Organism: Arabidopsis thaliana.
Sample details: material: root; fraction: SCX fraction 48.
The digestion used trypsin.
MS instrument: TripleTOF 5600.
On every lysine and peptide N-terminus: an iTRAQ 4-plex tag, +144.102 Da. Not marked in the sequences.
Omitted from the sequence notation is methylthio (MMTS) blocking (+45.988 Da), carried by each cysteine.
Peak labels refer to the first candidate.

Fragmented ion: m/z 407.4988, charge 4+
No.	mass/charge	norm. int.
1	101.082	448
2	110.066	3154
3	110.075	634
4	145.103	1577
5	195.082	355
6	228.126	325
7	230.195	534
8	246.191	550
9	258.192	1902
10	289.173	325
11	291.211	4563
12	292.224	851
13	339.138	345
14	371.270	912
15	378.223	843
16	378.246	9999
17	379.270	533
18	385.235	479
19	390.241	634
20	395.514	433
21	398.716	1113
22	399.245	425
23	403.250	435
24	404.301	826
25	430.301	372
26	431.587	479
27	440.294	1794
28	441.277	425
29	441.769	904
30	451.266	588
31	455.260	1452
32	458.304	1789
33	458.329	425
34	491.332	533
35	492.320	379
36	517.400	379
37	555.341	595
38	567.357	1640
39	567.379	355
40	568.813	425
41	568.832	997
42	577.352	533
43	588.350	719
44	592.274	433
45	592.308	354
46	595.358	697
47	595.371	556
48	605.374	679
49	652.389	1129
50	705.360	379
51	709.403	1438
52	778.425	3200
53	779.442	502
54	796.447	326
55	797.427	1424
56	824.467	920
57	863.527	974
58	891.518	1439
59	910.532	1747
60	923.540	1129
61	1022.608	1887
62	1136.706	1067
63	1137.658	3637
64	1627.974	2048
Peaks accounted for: 291.211: y1 | 378.246: y2 | 491.332: y3 | 605.374: y4 | 258.192: b1 | 458.304: b3 | 595.371: b4 | 652.389: b5 | 709.403: b6 | 796.447: b7 | 455.260: b8(2+) | 1022.608: b9 | 568.832: b10(2+) | 588.350: y4-17 | 440.294: b3-18 | 577.352: b4-18 | 778.425: b7-18 | 891.518: b8-18 | 230.195: a1 | 403.250: precursor-17(4+) | 339.138: int(SHGG)
Proposed sequence: LISHGGSLLNLSK
Chance of being right: 0.99
Modified residues: only the fixed ones; Precursor mass error: -2.9 ppm; Intensity explained: 50%; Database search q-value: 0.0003; From protein: Probable nucleolar protein 5-2 (NOP5-2, Q9MAB3); Location: 297-309; Precursor neutral mass: 1625.966 Da; Residues the ladder does not order: I2-S3